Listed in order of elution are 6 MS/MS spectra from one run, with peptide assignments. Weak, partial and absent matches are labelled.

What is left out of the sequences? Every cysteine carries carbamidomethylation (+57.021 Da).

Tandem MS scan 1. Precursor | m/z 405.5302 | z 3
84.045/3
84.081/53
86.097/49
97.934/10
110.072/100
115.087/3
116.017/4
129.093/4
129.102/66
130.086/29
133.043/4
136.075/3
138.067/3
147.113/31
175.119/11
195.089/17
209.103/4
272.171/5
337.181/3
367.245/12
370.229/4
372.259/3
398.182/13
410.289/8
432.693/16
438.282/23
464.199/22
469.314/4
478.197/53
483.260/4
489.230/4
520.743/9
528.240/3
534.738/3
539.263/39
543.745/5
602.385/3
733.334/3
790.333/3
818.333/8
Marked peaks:
m/z 147.11: y1
m/z 539.26: y9(2+)
m/z 195.09: b2
m/z 398.18: b7(2+)
m/z 478.20: b8(2+)
m/z 534.74: b9(2+)
m/z 129.10: y1-18
m/z 130.09: y1-17
m/z 84.05: Imm-E-18
m/z 84.08: Imm-K-17
m/z 86.10: Imm-L/I
m/z 110.07: Imm-H
m/z 133.04: Imm-C(cam)
Ranked matches:
#1 HGMRPSECLK | 85%
Molecular formula: C49H83N17O15S2
Theoretical neutral mass: 1213.5696 Da
Mass error: -0.7 ppm
Cleavages seen: 5 of 9
Source protein: Cytochrome c oxidase assembly factor 5 (NEMVEDRAFT_v1g191169, A7SLS1)
Location: 39-48
Observed mass: 1213.569 Da
Stretches of unproven order: M3-E7

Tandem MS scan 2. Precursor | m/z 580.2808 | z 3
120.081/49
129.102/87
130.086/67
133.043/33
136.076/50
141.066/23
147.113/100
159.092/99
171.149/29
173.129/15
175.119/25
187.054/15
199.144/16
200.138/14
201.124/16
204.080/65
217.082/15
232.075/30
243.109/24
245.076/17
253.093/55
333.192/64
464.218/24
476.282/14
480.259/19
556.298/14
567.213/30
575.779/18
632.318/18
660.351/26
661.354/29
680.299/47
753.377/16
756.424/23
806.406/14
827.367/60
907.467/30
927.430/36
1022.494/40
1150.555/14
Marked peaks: -
Ranked matches: no peptide assigned
Observed mass: 1737.821 Da

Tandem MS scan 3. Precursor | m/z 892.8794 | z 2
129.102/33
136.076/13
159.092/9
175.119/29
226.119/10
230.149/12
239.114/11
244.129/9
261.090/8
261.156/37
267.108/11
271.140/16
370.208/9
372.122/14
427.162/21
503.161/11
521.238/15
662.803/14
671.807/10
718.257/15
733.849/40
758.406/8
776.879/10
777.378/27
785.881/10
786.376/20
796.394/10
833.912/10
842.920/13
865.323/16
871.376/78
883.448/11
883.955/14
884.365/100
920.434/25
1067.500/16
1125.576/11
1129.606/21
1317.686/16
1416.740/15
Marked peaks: -
Ranked matches: not identified
Observed mass: 1783.744 Da

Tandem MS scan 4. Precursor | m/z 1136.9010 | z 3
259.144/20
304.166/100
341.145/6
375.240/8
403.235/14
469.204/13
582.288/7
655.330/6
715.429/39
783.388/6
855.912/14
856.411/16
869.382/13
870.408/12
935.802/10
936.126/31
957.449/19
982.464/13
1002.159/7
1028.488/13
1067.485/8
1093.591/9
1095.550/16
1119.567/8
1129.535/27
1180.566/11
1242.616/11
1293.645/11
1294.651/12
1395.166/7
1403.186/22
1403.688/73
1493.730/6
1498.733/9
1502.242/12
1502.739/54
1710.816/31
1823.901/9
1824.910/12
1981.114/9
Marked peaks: -
Ranked matches: not identified
Observed mass: 3407.681 Da

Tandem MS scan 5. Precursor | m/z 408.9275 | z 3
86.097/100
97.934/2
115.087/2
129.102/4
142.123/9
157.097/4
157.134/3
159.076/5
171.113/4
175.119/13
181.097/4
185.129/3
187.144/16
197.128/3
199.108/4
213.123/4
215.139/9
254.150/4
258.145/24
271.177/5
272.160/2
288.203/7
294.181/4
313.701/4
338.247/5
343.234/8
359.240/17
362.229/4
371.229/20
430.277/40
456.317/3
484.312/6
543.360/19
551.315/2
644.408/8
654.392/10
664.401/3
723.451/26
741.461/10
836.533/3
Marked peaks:
m/z 175.12: y1
m/z 359.24: y3
m/z 430.28: y4
m/z 543.36: y5
m/z 551.32: b6-18
m/z 664.40: b7-18
m/z 157.13: internal LA-28
m/z 171.11: internal GL
m/z 185.13: internal LA
m/z 86.10: Imm-L/I
Ranked matches:
#1 VLIDAGLLAIAR | 80%
Observed mass: 1223.761 Da

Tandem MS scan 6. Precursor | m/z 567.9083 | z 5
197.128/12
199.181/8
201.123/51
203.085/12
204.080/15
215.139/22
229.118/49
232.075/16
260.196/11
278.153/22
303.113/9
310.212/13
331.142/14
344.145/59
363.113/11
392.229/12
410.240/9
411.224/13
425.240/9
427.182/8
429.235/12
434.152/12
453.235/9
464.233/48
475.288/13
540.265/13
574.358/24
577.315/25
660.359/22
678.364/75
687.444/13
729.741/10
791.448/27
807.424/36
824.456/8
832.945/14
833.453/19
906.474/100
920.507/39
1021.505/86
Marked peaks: -
Ranked matches: unassigned
Observed mass: 2834.505 Da

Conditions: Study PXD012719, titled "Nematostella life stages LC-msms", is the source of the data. Organism of origin: Nematostella vectensis. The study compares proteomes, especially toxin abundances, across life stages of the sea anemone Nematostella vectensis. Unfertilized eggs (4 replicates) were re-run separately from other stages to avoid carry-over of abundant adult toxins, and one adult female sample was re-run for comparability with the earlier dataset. Eggs dejellied with cysteine; lysis in 8 M urea/ammonium bicarbonate, DTT/iodoacetamide, trypsin digestion, C18 StageTip desalting; nanoUHPLC 180-min gradient on 50 cm PepMap C18, Q Exactive Plus, data-dependent top-15 HCD. Proteins were cut into peptides with trypsin. Peptide fragmentation: HCD.